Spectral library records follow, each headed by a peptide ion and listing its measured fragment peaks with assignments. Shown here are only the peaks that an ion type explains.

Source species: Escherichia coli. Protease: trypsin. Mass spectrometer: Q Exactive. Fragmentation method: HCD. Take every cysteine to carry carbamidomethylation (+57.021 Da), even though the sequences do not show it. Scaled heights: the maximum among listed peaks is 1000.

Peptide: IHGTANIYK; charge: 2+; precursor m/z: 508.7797
74.060[28] T immonium
84.081[423] K-NH3 immonium
86.097[569] L/I immonium
101.107[30] K immonium
110.071[1000] H immonium
129.102[515] y1-H2O
130.086[305] y1-NH3
136.075[672] Y immonium
147.113[394] y1
159.076[31] internal GT
167.093[91] internal HG-CO
186.087[29] internal AN
195.087[116] internal HG
223.155[216] a2
251.149[574] b2
287.135[39] internal TAN
292.165[29] y2-H2O
299.169[27] internal ANI
308.171[64] b3
310.175[312] y2
344.156[133] internal GTAN
423.259[70] y3
443.232[69] y8-H2O++
452.237[534] y8++
537.304[52] y4
566.300[79] a6
576.283[59] b6-H2O
594.298[356] b6
707.376[66] b7
709.388[46] y6
766.408[285] y7
Chance of being right: 0.99